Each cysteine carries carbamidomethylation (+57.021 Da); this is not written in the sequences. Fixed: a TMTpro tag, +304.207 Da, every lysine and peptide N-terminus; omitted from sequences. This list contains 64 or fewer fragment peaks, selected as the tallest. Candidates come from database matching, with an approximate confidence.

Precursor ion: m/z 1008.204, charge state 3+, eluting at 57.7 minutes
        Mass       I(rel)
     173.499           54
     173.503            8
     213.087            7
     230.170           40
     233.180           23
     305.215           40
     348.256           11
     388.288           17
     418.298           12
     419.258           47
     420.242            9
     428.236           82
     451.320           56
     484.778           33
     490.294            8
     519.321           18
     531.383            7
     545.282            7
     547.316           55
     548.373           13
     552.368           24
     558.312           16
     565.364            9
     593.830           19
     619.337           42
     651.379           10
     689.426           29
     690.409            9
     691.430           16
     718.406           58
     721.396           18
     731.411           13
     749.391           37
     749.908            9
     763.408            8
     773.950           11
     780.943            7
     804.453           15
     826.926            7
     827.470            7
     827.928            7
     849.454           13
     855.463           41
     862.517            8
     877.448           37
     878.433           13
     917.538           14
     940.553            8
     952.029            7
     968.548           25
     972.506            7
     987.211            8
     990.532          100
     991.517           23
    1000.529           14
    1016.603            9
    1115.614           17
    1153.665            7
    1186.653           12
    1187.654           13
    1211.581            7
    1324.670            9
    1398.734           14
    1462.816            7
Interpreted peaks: y1 +K (451.320), y2 +T (552.368), y3 +H (689.426), y4 +D (804.453), y5 +I (917.538), y6 +V (1016.603), y7 +H (1153.665), y10++ +PQM[+15.9949] (763.408), b2 +GG (419.258), b3 +A (490.294), b4 +E (619.337), b5 +V (718.406), b6 +H (855.463), b6++ (428.236), b7 +I (968.548), b7++ (484.778), b8 +F (1115.614), b8++ (558.312), b9 +A (1186.653), b9++ (593.830), b11 +PD (1398.734), y10-CH4SO++ (731.411), a5 (690.409), a6 (827.470), a7 (940.553), int(PD) (213.087), cleaved tag (305.215), b9 isotope (1187.654)
Ranked matches:
#1 GGAEVHIFAPDVPQM[+15.9949]HVIDHTK (0.99)
Modifications: oxidation on M15 | Molecular formula: C123[13C]14H214N32[15N]4O38S | Matched intensity: 51% | Bond coverage: 17 of 21 | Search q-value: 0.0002

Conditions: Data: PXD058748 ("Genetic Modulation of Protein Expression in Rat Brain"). This one is from Rattus norvegicus. Recorded for this sample: material: whole brain. Digestion protease: trypsin. Measured on Orbitrap Fusion (HCD).